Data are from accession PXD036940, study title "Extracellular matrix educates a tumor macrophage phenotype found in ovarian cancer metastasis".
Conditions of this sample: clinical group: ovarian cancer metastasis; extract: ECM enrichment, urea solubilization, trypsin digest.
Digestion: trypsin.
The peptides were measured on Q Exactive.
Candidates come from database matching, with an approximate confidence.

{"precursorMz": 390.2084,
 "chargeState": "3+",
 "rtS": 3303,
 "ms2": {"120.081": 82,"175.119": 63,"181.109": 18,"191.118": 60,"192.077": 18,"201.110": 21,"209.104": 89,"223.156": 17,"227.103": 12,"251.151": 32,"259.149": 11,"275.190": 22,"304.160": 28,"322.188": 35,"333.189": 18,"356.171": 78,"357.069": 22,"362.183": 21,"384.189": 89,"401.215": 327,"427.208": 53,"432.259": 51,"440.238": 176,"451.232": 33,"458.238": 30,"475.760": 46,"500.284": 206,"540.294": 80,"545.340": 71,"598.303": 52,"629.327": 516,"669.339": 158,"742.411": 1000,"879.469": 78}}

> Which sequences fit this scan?
AFAHLQ(deam)VPER
P(correct): 99%

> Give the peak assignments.
175.119 y1
304.160 y2
401.215 y3
201.110 y3++
500.284 y4
629.327 y5
742.411 y6
879.469 y7
440.238 y7++
475.760 y8++
427.208 b4
540.294 b5
669.339 b6
384.189 y3-NH3
191.118 a2
181.109 internal AH-CO
209.104 internal AH
223.156 internal HL-CO
227.103 internal PE
251.151 internal HL
322.188 internal AHL
356.171 internal FAH
451.232 internal AHLQ(deam)
120.081 imm(F)

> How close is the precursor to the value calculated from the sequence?
The theoretical value, m/z 390.2085, yields a relative error of -0.2 ppm.

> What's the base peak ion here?
m/z 742.411 is assigned as y6, that is, the last 6 residues (LQVPER), charge 1+.

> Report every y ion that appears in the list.
y1, y2, y3, y4, y5, y6, y7 and y8.

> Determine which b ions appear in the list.
b4, b5 and b6.